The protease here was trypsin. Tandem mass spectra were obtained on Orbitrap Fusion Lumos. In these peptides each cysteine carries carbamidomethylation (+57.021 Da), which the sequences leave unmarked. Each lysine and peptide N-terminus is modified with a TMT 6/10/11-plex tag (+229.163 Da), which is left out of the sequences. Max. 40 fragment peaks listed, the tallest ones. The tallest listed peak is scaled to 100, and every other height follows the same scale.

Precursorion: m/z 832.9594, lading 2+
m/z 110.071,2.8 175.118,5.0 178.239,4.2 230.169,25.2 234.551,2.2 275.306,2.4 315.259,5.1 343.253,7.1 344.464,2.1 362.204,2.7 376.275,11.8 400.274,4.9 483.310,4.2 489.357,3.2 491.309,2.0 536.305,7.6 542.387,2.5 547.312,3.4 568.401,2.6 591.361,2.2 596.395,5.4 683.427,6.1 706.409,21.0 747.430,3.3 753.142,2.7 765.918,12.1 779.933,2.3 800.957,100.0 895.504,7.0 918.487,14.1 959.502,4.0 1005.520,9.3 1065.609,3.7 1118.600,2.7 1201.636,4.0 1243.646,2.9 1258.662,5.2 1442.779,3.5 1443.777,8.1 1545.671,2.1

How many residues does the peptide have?
It contains 11 residues.

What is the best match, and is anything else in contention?
* LGM[Oxidation]LSPDGICK (0.99)

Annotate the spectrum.
| m/z | ion |
|---|---|
| 230.169 | cleaved tag |
| 315.259 | a(1) |
| 343.253 | b(1) |
| 376.275 | y(1) |
| 400.274 | b(2) |
| 483.310 | b(3)-CH4SO |
| 536.305 | y(2) |
| 547.312 | b(3) |
| 596.395 | b(4)-CH4SO |
| 683.427 | b(5)-CH4SO |
| 706.409 | y(4) |
| 747.430 | b(5) |
| 800.957 | precursor-CH4SO²⁺ |
| 895.504 | b(7)-CH4SO |
| 918.487 | y(6) |
| 959.502 | b(7) |
| 1005.520 | y(7) |
| 1065.609 | b(9)-CH4SO |
| 1118.600 | y(8) |
| 1201.636 | y(9)-CH4SO |
| 1258.662 | y(10)-CH4SO |

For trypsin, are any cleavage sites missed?
Missed sites: 0.